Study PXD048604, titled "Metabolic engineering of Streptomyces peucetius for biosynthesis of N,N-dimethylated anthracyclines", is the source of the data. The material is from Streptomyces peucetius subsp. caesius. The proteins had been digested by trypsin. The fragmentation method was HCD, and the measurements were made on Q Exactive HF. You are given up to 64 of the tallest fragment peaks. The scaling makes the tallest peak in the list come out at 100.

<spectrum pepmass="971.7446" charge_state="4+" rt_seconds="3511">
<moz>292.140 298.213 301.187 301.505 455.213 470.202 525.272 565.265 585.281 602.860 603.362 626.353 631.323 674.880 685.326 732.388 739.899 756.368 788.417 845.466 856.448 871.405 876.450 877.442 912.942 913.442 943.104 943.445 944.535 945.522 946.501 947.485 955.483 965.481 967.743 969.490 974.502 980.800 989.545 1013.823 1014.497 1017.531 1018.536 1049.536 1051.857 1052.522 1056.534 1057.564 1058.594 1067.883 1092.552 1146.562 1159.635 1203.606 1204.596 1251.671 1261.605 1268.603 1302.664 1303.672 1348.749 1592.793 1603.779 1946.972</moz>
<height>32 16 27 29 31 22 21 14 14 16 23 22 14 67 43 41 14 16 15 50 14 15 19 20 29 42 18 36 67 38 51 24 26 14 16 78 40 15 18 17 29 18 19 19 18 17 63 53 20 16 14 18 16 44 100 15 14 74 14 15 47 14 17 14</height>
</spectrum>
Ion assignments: 732.388 [y(6)] | 845.466 [y(7) +L] | 944.535 [y(8) +V] | 1251.671 [y(10) +H(cam)L] | 626.353 [y(10)²⁺] | 1348.749 [y(11) +P] | 674.880 [y(11)²⁺] | 1592.793 [y(13) +DE] | 1946.972 [y(16) +PWA] | 685.326 [b(7)] | 565.265 [b(11)²⁺] | 585.281 [b(18)³⁺] | 912.942 [b(19)²⁺ +A] | 969.490 [b(20)²⁺ +L] | 1146.562 [b(23)²⁺ +PWA] | 1268.603 [b(25)²⁺ +DE] | 943.104 [b(27)³⁺ +PH(cam)] | 980.800 [b(28)³⁺ +L] | 1013.823 [b(29)³⁺ +V] | 1203.606 [b(34)³⁺] | 965.481 [y(16)-NH3²⁺] | 1057.564 [y(18)-NH3²⁺] | 292.140 [internal PH(cam)] | 470.202 [internal PWAD] | 913.442 [b(19)²⁺ M+1] | 943.445 [b(27)³⁺ M+1]
Candidate peptides:
1. RAAEAADC(cam)AGRPLAAANSALPWADEPH(cam)LVLWQAATR, probability 0.40
Precursor neutral mass: 3882.949 Da